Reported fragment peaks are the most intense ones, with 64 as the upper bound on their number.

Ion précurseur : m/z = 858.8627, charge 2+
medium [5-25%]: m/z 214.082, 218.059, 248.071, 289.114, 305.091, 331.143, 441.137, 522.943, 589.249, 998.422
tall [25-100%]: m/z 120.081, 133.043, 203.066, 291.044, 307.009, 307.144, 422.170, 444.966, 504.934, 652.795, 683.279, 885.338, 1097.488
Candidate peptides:
* SDSC(+57.02)GIVLSDFNDC(+57.02)K 99%
Molecular formula: C69H109N19O28S2
Precursor mass error: -1.3 ppm
Matched intensity: 48%
Bonds covered: 7 of 14
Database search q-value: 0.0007
Order not shown by the fragments: S1-D2, S3-I6, S9-D10, F11-N12, C14-K15
Labelled peaks: 307.144 y2; 120.081 imm F; 133.043 imm C(cam); 203.066 b2; 885.338 y7; 683.279 y5; 1097.488 y9; 422.170 y3; 998.422 y8; 331.143 int(C(+57.02)GI); 305.091 int(SC(+57.02)G)

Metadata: The analysed material came from Rattus norvegicus. Peptides were generated by digestion with trypsin.